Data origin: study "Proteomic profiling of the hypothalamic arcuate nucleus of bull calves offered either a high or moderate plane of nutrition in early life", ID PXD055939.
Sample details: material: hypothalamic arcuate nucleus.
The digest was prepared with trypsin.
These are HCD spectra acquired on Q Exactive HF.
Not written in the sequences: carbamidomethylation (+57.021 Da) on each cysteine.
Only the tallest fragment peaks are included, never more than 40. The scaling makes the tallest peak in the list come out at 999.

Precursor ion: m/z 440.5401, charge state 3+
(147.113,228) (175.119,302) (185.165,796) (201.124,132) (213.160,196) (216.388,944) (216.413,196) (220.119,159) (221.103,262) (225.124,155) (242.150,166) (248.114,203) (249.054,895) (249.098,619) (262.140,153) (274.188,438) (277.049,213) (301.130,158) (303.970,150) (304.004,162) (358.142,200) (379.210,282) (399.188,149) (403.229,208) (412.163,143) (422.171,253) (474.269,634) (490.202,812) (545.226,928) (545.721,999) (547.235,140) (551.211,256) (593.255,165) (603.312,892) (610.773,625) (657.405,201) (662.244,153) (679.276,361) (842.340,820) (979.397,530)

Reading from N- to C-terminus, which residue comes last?
Lysine, K.

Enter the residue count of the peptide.
It has 10 residues.

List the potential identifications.
* VLQHYQECDK	99%

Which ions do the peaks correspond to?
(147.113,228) [y1] (175.119,302) [unassigned] (185.165,796) [a2] (201.124,132) [unassigned] (213.160,196) [b2] (216.388,944) [unassigned] (216.413,196) [unassigned] (220.119,159) [unassigned] (221.103,262) [unassigned] (225.124,155) [unassigned] (242.150,166) [int(LQ)] (248.114,203) [unassigned] (249.054,895) [unassigned] (249.098,619) [unassigned] (262.140,153) [y2] (274.188,438) [unassigned] (277.049,213) [unassigned] (301.130,158) [int(HY)] (303.970,150) [unassigned] (304.004,162) [unassigned] (358.142,200) [unassigned] (379.210,282) [int(LQH)] (399.188,149) [unassigned] (403.229,208) [unassigned] (412.163,143) [unassigned] (422.171,253) [y3] (474.269,634) [unassigned] (490.202,812) [y7(2+)] (545.226,928) [y8-H2O(2+)] (545.721,999) [y8-NH3(2+)] (547.235,140) [unassigned] (551.211,256) [y4] (593.255,165) [unassigned] (603.312,892) [unassigned] (610.773,625) [y9(2+)] (657.405,201) [unassigned] (662.244,153) [y5-NH3] (679.276,361) [y5] (842.340,820) [y6] (979.397,530) [y7]